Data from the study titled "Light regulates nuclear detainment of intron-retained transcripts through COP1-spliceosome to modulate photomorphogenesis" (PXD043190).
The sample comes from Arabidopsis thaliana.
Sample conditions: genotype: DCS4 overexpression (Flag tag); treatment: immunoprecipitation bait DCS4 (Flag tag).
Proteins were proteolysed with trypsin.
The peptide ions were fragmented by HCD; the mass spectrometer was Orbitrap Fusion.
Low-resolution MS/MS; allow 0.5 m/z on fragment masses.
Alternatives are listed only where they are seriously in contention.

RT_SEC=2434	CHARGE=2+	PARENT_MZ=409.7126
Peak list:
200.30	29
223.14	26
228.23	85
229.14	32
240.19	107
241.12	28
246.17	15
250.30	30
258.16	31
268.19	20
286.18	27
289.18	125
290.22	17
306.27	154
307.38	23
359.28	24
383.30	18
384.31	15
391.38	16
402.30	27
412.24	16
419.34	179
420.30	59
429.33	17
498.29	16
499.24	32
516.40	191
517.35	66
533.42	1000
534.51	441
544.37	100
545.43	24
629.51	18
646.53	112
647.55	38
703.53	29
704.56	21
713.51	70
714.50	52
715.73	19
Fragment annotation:
ion	m/z
y2 +MR	306.27
y3 +L	419.34
y4 +N	533.42
y5 +I	646.53
y6 +G	703.53
b3 +DGI	286.18
y2-NH3	289.18
y3-NH3	402.30
y4-NH3	516.40
a3	258.16
y3 iso1	420.30
y4-NH3 iso1	517.35
y4 iso1	534.51
y5 iso1	647.55
Interpretation: DGINLMR, probability 0.99
Modifications: none; Error: -1.2 ppm; Share of listed intensity explained: 74%; Cleavages seen: 5 of 6; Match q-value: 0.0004